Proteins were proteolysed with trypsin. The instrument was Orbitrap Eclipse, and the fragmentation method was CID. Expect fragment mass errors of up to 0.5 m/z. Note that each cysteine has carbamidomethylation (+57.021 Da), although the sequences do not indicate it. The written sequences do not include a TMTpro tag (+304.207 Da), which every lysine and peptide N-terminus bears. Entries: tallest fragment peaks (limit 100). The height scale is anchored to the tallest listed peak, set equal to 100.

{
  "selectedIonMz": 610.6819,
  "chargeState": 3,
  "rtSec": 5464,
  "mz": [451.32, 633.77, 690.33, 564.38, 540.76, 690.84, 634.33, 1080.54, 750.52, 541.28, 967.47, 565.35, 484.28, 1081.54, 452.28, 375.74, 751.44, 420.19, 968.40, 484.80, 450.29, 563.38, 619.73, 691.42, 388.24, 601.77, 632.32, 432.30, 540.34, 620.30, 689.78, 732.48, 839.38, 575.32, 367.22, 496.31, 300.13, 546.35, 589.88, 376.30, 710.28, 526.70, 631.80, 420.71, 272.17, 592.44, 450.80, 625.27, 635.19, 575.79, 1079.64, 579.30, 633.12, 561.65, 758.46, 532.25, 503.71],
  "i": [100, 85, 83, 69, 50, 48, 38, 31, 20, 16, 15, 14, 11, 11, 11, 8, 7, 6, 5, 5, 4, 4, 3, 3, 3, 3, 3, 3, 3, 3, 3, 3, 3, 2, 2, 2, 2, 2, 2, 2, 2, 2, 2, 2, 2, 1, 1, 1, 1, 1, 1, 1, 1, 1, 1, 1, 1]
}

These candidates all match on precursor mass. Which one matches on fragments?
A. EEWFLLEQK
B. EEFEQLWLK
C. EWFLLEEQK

B. For the b and y ions, the match counts are 6 for A, 12 for B and 4 for C.

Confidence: 99%
Ions assigned:
375.74,y3++
420.19,b4++
432.30,y4++
451.32,y1
452.28,y1 13C
484.28,b5++
496.31,y5++
540.76,b6++
546.35,y2-H2O
563.38,b2
564.38,y2
565.35,y2 13C
633.77,b7++
690.33,b8++
732.48,y3-H2O
750.52,y3
751.44,y3 13C
839.38,b4
967.47,b5
968.40,b5 13C
1080.54,b6
1081.54,b6 13C